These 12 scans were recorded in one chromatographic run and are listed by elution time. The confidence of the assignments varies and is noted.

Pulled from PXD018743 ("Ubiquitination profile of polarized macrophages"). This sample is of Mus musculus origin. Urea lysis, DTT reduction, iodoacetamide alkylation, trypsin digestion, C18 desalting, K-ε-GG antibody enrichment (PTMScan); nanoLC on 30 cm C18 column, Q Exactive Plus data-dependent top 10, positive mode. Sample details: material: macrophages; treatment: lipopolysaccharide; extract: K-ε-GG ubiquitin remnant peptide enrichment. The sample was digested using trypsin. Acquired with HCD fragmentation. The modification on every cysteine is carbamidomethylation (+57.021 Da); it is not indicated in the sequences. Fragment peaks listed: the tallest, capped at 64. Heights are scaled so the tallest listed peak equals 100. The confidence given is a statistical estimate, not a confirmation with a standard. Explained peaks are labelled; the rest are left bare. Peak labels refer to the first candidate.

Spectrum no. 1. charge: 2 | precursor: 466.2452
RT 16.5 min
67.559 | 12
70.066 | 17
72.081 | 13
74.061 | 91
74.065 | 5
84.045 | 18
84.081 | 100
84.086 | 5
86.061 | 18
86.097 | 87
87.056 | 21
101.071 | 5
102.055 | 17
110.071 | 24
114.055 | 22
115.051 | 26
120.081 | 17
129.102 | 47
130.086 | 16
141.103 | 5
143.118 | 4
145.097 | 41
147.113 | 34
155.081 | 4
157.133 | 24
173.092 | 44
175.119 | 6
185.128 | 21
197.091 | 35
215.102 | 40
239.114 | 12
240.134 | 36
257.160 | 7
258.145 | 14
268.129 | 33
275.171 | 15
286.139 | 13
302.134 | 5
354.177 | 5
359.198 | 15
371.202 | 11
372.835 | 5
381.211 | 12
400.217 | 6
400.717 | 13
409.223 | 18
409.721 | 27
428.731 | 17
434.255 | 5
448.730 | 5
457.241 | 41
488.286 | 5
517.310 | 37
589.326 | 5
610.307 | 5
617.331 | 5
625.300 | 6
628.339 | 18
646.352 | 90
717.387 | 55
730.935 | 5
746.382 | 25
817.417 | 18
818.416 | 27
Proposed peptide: unidentified
Observed mass: 930.476 Da

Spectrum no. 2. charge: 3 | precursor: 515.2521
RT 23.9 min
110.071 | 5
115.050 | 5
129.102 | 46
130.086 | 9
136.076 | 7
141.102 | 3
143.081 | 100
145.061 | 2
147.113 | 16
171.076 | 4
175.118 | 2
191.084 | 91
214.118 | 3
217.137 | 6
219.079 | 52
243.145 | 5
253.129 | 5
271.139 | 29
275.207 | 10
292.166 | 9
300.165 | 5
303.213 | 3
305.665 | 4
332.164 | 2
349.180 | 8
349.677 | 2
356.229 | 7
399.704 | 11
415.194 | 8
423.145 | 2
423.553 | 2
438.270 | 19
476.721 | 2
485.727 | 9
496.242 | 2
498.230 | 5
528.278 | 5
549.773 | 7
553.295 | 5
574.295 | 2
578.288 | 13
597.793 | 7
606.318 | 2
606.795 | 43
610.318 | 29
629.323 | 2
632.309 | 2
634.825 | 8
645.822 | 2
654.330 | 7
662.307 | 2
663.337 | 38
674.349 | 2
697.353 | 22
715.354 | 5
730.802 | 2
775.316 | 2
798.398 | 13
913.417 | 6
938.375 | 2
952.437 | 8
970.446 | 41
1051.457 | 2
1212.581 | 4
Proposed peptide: unknown
Observed mass: 1542.734 Da

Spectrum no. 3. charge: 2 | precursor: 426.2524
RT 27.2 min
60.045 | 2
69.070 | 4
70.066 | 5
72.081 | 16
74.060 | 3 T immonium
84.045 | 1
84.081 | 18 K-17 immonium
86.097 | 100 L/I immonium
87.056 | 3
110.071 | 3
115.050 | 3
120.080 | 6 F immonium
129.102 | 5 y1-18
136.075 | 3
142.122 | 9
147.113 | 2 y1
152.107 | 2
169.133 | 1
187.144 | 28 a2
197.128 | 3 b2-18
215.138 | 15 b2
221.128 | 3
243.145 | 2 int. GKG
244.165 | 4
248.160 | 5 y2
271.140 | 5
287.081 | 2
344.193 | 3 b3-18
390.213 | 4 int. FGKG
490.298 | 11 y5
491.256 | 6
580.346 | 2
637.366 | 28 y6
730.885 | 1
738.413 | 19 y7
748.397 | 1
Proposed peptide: LTFGKGTK [85%]
Molecular formula: C39H66N10O11
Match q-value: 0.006
Observed mass: 850.490 Da
Order not fixed by the main ion series: G4-G6

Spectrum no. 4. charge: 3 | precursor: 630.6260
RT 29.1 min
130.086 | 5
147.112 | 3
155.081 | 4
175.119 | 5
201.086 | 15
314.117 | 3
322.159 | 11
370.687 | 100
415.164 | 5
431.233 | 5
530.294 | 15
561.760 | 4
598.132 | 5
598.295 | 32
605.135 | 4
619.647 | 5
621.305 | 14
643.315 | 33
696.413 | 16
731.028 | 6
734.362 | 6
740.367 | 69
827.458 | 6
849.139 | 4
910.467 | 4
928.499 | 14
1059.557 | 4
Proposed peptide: unknown
Observed mass: 1888.856 Da

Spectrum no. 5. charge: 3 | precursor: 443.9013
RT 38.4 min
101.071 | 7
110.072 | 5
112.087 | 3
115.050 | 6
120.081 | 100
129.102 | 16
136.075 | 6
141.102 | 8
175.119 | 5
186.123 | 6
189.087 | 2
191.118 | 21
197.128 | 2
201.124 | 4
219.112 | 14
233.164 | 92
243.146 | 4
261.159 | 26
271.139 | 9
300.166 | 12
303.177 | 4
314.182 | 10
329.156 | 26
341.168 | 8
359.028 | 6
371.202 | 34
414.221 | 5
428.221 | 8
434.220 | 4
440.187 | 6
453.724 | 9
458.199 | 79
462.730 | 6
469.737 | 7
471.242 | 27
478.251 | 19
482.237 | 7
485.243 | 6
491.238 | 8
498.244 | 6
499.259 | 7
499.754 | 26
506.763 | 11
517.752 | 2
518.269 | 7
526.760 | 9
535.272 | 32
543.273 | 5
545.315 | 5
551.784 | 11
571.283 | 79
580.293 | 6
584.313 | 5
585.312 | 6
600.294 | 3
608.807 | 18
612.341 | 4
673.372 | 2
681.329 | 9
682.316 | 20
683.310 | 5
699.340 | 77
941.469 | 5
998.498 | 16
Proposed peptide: not identified
Observed mass: 1328.682 Da

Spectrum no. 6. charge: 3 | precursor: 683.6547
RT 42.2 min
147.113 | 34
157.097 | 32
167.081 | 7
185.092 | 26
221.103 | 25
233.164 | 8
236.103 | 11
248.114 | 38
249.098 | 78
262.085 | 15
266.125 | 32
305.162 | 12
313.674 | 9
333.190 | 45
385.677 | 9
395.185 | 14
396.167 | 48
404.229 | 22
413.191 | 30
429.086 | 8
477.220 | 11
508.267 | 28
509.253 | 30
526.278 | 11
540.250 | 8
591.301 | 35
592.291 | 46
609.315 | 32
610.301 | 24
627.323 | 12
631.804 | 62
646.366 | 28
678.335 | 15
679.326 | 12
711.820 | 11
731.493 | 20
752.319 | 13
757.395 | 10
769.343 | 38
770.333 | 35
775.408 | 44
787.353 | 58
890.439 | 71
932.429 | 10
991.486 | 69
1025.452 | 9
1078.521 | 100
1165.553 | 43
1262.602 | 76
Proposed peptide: no reliable match
Observed mass: 2047.942 Da

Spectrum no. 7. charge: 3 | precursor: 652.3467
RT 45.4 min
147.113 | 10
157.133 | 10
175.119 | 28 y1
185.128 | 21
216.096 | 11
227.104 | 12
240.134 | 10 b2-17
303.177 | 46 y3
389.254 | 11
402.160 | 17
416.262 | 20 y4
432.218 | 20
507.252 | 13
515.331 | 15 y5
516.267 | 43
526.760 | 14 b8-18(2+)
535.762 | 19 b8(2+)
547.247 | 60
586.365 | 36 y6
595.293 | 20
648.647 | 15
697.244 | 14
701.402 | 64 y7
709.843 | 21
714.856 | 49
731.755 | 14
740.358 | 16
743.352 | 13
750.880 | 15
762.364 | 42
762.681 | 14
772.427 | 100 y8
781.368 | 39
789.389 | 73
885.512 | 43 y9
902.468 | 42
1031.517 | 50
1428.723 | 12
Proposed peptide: KQEAK[GG]NQELADAVLAGR [80%]; or K[GG]QEAKNQELADAVLAGR [15%]
Observed mass: 1954.018 Da

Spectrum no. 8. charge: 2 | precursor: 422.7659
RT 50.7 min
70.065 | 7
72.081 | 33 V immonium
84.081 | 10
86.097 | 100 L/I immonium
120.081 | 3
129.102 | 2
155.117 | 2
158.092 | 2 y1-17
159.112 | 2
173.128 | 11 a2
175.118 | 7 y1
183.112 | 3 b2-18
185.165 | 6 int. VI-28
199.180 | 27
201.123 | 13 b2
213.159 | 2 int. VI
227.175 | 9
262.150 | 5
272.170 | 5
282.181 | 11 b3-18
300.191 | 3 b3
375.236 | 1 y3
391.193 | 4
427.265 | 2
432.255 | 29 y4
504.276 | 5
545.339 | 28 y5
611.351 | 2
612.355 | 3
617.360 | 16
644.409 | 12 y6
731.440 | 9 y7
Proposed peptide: LSVIGSIR [95%]
Molecular formula: C37H69N11O11
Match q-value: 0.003
Observed mass: 843.517 Da
Order not fixed by the main ion series: S6-I7

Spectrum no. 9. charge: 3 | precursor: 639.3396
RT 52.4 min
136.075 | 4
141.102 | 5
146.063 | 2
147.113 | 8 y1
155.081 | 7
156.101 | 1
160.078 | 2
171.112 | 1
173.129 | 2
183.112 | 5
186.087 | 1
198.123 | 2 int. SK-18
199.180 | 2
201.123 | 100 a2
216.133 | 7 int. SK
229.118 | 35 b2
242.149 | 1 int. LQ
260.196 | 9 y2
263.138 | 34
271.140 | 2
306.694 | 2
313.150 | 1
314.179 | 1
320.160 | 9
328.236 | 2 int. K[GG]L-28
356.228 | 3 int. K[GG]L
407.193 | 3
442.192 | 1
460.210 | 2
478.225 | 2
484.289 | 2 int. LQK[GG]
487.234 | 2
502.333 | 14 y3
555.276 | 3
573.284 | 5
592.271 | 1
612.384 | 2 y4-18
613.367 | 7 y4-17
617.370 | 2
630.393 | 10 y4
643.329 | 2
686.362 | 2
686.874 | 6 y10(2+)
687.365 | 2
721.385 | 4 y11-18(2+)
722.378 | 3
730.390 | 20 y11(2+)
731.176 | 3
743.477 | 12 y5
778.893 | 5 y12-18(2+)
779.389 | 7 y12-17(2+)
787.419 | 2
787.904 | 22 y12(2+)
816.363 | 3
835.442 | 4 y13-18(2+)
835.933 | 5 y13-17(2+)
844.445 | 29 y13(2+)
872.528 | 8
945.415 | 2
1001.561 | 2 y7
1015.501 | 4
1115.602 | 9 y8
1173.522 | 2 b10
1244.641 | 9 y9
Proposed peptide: DLLDSKENEELQK[GG]LK [99%]
Molecular formula: C81H138N22O31
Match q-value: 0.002
Observed mass: 1914.997 Da
Order not fixed by the main ion series: D1-L2

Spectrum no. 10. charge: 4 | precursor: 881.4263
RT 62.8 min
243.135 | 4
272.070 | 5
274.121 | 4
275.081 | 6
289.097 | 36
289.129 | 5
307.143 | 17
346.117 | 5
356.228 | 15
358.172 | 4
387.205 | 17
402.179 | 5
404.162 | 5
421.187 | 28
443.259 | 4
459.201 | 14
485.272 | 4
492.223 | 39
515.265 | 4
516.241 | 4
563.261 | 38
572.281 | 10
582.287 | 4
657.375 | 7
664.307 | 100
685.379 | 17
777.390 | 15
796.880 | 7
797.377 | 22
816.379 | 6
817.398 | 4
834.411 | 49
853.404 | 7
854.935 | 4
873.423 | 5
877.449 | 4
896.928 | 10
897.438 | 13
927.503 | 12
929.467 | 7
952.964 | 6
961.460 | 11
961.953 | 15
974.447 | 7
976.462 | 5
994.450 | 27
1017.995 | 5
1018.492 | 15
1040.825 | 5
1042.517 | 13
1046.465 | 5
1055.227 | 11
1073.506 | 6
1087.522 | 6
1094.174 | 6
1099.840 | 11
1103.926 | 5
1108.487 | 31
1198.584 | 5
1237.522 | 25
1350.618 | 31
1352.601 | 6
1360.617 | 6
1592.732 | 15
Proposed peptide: unidentified
Observed mass: 3521.676 Da

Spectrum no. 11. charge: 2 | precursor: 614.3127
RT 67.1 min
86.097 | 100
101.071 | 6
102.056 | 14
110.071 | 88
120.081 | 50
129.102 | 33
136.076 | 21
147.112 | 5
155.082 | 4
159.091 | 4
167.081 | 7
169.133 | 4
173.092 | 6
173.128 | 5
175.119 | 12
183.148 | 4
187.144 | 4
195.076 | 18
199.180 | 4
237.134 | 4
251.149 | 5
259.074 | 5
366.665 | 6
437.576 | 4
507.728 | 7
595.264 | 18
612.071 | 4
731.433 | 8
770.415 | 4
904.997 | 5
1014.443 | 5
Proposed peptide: no peptide assigned
Observed mass: 1226.611 Da

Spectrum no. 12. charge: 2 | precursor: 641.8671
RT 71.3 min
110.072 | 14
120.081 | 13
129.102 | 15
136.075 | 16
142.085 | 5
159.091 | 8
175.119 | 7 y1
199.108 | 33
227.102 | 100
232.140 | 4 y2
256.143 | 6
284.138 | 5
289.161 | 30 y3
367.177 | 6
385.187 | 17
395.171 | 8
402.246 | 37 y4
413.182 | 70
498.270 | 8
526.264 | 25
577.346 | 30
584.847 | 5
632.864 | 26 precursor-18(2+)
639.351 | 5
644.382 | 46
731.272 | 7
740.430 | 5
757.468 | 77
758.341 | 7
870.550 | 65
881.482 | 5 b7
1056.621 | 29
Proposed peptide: SPRRMRPLGGR [35%]; or WLEPLK[GG]NLR [30%]
Observed mass: 1281.720 Da